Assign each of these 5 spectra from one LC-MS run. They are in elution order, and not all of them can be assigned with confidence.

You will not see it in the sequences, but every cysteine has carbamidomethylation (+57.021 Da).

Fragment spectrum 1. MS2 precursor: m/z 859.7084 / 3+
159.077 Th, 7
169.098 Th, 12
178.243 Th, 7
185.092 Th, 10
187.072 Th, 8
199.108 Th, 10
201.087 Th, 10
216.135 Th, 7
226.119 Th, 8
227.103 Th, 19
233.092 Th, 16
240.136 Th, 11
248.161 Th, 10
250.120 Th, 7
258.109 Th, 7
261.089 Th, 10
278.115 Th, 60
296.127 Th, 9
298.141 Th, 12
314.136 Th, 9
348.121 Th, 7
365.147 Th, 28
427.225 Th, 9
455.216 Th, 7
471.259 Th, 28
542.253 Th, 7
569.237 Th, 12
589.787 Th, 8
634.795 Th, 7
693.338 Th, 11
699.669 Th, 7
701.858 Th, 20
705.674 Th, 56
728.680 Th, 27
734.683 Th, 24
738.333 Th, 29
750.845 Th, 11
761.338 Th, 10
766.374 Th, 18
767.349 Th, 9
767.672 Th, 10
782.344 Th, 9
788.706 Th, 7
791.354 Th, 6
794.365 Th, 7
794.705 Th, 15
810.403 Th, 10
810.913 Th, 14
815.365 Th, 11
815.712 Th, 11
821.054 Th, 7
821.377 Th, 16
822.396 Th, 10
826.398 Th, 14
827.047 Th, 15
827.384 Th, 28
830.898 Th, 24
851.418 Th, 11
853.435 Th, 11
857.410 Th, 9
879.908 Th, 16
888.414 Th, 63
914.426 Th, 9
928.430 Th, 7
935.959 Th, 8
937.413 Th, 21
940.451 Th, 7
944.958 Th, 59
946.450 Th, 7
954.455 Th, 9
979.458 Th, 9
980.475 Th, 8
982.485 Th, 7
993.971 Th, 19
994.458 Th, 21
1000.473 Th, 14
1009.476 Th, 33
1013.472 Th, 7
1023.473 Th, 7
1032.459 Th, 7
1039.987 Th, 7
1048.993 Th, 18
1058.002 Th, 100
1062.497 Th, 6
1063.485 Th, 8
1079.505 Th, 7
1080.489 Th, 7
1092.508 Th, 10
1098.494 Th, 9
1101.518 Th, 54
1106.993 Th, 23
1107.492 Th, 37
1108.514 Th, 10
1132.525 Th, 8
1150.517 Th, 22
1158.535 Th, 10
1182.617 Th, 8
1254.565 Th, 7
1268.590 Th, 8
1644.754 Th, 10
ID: YNSPELDEEGYSIRPEEPGS(+79.97)TK
Probability correct: 90%
Runners-up: YNSPELDEEGYSIRPEEPGST(+79.97)K (confidence 10%)
These differ only in where the modification sits.
Molecular formula: C107H162N27O45P
Explained intensity: 56%
Order not fixed by the main ion series: Y1-N2, P4-L6, D7-E8, G10-I13, P15-E17, P18-S20, T21-K22
Peak annotations, taking the likeliest candidate: 159.077 int EG-CO; 185.092 int SP; 187.072 int EG; 199.108 int PE-CO; 227.103 int PE; 248.161 y_2; 250.120 a_2; 261.089 b_2-NH3; 278.115 b_2; 296.127 int SPE-H2O; 314.136 int SPE; 348.121 b_3-NH3; 365.147 b_3; 455.216 int PELD; 471.259 y_5-H3PO4; 569.237 y_5; 701.858 y_13-H3PO4++; 738.333 y_19+++; 750.845 y_13++; 766.374 y_14-H3PO4++; 815.365 y_14++; 826.398 y_8-H3PO4; 827.047 parent-H3PO4+++; 827.384 b_14++; 830.898 y_15-H3PO4++; 888.414 y_16-H3PO4++; 937.413 y_16++; 944.958 y_17-H3PO4++; 982.485 y_9-H3PO4; 1009.476 y_18-H3PO4++; 1058.002 y_19-H3PO4++; 1080.489 y_9; 1098.494 y_19-NH3++; 1101.518 y_20-H3PO4++; 1106.993 y_19++; 1107.492 y_19++ isotope; 1150.517 y_20++; 1158.535 y_21-H3PO4++; 1182.617 y_11-H3PO4

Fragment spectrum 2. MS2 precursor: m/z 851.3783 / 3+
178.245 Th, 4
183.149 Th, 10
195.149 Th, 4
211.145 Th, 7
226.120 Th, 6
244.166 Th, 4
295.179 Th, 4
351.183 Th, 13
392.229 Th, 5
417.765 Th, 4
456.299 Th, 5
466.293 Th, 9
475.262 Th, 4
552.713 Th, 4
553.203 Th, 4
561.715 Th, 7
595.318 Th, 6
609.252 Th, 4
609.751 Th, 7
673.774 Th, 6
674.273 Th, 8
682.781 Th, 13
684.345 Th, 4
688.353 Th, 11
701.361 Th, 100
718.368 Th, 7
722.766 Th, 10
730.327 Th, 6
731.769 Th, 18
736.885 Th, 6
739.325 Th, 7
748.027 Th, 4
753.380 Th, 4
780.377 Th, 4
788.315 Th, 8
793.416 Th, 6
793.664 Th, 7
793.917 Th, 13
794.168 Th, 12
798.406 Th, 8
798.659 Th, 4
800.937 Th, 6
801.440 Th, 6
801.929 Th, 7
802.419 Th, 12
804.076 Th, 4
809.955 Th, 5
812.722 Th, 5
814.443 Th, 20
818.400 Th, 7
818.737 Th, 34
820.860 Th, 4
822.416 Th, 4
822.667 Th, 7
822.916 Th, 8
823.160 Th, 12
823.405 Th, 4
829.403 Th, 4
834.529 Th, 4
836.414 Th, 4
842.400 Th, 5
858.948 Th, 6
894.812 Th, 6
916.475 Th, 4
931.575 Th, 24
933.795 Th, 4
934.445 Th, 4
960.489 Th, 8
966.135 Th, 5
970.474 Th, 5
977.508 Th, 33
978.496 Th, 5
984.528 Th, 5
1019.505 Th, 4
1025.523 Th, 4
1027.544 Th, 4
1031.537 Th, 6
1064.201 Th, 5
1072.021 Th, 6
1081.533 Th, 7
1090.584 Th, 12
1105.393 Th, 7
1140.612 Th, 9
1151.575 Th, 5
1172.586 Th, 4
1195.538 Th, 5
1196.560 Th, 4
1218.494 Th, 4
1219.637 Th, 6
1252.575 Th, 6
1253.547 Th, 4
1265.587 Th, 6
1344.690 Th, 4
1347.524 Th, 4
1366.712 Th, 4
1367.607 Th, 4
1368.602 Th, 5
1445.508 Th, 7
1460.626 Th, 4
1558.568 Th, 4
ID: QNS(+79.97)ATERADS(+79.97)IEIYIPEAQTR
Probability correct: 75%
Runners-up: QNS(+79.97)AT(+79.97)ERADSIEIYIPEAQTR (confidence 10%); QNSAT(+79.97)ERADS(+79.97)IEIYIPEAQTR (confidence 5%)
These differ only in where the modification sits.
Peak annotations, taking the likeliest candidate: 351.183 y_6++; 475.262 y_4; 561.715 b_10-H3PO4++; 682.781 b_12-H3PO4++; 701.361 y_6; 722.766 b_12-H2O++; 731.769 b_12++; 739.325 b_13-H3PO4++; 788.315 b_13++; 814.443 y_7; 820.860 b_14-H3PO4++; 960.489 y_8-NH3; 977.508 y_8; 1072.021 y_18++; 1090.584 y_9; 1219.637 y_10; 1445.508 b_12-NH3

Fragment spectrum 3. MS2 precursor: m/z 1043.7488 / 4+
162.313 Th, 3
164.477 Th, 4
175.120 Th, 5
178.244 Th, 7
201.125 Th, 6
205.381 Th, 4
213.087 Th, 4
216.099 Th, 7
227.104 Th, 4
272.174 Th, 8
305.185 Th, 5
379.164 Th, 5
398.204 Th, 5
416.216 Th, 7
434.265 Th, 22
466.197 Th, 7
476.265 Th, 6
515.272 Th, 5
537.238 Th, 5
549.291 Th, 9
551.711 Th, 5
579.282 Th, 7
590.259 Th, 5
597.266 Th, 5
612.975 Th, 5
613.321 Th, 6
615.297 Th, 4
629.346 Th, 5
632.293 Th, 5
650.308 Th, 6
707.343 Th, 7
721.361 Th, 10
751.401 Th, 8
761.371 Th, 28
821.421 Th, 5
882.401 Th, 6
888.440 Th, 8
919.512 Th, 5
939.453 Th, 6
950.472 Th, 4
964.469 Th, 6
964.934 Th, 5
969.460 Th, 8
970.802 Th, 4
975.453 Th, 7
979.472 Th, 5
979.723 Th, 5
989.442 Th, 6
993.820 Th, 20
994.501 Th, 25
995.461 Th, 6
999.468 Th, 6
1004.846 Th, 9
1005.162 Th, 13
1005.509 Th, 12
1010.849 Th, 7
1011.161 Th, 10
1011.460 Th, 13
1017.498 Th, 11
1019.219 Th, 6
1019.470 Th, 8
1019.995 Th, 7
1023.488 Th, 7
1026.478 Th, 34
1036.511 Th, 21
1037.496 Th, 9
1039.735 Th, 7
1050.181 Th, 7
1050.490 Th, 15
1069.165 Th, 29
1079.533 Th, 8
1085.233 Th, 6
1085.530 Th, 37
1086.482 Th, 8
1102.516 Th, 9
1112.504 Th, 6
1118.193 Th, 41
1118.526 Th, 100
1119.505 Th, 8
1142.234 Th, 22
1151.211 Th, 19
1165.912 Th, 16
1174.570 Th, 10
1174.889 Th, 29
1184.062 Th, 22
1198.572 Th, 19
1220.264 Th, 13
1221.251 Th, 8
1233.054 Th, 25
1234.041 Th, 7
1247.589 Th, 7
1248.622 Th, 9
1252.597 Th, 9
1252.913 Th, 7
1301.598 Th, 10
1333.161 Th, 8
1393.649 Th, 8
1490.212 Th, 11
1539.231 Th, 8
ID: LSSQYAAVFGAPGHALHPGEPALGEVEERCLS(+79.97)PDDSTVK
Probability correct: 90%
Runners-up: none found
Molecular formula: C178H276N49O63PS
Explained intensity: 45%
Order not fixed by the main ion series: L1-S2, S3-Q4, G10-A11, P12-H14, A15-L16, P18-S32, P33-D34, S36-K39
Peak annotations: 201.125 b_2; 379.164 int SQY; 398.204 b_4-H2O; 416.216 b_4; 434.265 y_4; 466.197 int SSQY; 476.265 int PGHAL; 549.291 y_5; 579.282 b_5; 613.321 int PGHALH; 721.361 b_7; 761.371 y_7; 950.472 b_9-NH3; 1026.478 y_28+++; 1069.165 y_30+++; 1118.193 y_31+++; 1118.526 y_31+++ isotope; 1151.211 y_32+++; 1174.889 y_33+++; 1184.062 y_22-H3PO4++; 1198.572 y_34+++; 1233.054 y_22++; 1252.597 y_23-H3PO4++; 1252.913 y_35+++; 1301.598 y_23++; 1393.649 y_25++; 1490.212 y_28-H3PO4++; 1539.231 y_28++

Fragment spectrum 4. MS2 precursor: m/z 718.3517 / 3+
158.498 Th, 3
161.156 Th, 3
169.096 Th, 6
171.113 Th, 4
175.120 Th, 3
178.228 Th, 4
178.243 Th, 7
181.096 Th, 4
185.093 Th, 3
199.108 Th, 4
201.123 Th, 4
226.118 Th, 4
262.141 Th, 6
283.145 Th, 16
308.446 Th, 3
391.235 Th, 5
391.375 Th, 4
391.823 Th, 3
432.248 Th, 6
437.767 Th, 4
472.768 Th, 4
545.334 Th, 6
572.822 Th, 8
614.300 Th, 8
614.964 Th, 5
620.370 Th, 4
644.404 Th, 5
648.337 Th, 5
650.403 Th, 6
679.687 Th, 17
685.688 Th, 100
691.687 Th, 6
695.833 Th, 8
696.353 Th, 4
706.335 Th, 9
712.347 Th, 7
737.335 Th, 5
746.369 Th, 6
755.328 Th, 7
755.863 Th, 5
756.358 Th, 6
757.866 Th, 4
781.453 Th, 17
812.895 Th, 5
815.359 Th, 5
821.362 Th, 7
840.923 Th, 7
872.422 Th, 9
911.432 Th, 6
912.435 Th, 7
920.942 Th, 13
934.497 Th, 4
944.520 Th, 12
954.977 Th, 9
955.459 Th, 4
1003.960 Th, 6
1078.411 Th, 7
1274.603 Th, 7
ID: (-17.03)-QRSLS(+79.97)TSGESLYHVLGLDK
Probability correct: 35%
Runners-up: (-17.03)-QRSLSTS(+79.97)GESLYHVLGLDK (confidence 25%); (-17.03)-QRS(+79.97)LSTSGESLYHVLGLDK (confidence 20%); (-17.03)-QRSLST(+79.97)SGESLYHVLGLDK (confidence 15%)
These differ only in where the modification sits.
Peak annotations, taking the likeliest candidate: 171.113 int LG; 201.123 int SL; 226.118 b_4-NH3++; 262.141 y_2; 391.235 y_7++; 432.248 y_4; 472.768 y_8++; 545.334 y_5; 572.822 y_10++; 644.404 y_6; 685.688 parent-H3PO4+++; 706.335 b_13-H3PO4++; 712.347 parent-H2O+++; 755.328 b_13++; 755.863 b_14-H3PO4++; 781.453 y_7; 840.923 b_16-H3PO4++; 911.432 b_9-H3PO4; 912.435 b_9-H3PO4 isotope; 944.520 y_8; 954.977 b_18-H3PO4++; 1003.960 b_18++; 1078.411 b_10-H2O; 1274.603 b_12-H3PO4

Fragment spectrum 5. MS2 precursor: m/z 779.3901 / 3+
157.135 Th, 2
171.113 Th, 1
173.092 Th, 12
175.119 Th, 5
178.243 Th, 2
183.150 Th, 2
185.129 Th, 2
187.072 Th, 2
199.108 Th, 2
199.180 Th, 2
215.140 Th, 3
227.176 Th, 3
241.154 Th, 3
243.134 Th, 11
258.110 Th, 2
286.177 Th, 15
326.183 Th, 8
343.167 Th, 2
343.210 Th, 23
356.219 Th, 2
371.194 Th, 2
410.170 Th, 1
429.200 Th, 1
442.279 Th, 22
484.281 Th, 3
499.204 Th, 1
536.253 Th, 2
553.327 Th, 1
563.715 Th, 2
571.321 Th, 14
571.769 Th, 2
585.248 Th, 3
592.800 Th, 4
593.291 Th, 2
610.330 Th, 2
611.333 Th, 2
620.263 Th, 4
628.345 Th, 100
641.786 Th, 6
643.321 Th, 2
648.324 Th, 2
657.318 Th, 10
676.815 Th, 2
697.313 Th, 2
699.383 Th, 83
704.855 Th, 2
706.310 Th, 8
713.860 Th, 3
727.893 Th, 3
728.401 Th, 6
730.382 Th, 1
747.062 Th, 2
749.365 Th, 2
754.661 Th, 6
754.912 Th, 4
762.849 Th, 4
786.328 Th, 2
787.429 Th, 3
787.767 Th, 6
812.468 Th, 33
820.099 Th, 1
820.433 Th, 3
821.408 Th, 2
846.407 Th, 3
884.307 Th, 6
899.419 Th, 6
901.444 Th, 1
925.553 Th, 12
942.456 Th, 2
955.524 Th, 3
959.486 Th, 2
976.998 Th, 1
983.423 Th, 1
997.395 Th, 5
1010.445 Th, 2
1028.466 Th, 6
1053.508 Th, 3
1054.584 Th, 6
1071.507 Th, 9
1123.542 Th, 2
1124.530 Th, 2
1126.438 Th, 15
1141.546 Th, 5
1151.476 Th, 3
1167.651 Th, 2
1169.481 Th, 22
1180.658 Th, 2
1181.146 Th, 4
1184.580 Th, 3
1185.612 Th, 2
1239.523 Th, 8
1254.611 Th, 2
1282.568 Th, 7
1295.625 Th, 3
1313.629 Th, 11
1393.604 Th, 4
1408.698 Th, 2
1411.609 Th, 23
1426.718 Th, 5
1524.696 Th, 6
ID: TALPTS(+79.97)GSSTGELELLAGEVPAR
Probability correct: 35%
Runners-up: TALPTSGS(+79.97)STGELELLAGEVPAR (confidence 30%); TALPTSGSS(+79.97)TGELELLAGEVPAR (confidence 25%); TALPTSGSST(+79.97)GELELLAGEVPAR (confidence 5%)
These differ only in where the modification sits.
Peak annotations, taking the likeliest candidate: 157.135 int AL-CO; 171.113 int PT-CO; 173.092 b_2; 175.119 y_1; 185.129 int AL; 187.072 int GE; 199.108 int PT; 199.180 int LL-CO; 215.140 int EL-CO; 227.176 int LL; 243.134 int EL; 258.110 int AGE; 286.177 b_3; 326.183 y_3-NH3; 343.210 y_3; 356.219 int LEL; 371.194 int LAGE; 429.200 int GELE; 442.279 y_4; 484.281 b_5; 571.321 y_5; 610.330 b_7-H3PO4; 628.345 y_6; 699.383 y_7; 727.893 y_14++; 812.468 y_8; 925.553 y_9; 942.456 b_11-H3PO4; 976.998 y_20-H3PO4++; 983.423 b_10; 1054.584 y_10; 1071.507 b_12-H3PO4; 1151.476 b_12-H2O; 1169.481 b_12; 1184.580 b_13-H3PO4; 1282.568 b_13; 1313.629 b_14-H3PO4; 1393.604 b_14-H2O; 1411.609 b_14; 1426.718 b_15-H3PO4; 1524.696 b_15

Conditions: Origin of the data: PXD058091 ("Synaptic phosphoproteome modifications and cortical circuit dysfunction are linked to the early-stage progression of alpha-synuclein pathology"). The sample under study is from Mus musculus. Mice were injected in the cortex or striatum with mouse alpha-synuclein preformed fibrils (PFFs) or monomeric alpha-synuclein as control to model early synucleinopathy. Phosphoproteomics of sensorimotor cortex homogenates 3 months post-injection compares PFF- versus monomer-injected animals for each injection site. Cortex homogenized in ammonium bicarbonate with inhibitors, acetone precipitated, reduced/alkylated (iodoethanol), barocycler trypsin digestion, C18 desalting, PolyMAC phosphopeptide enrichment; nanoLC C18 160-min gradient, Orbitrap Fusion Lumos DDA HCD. Conditions of this sample: strain: C57; material: sensorimotor cortex homogenate; treatment: alpha-synuclein preformed fibrils; time: 3 months post-injection; extract: phosphopeptide enrichment (PolyMAC). Digestion of the proteins employed trypsin. Recorded with HCD fragmentation (instrument: Orbitrap Fusion Lumos).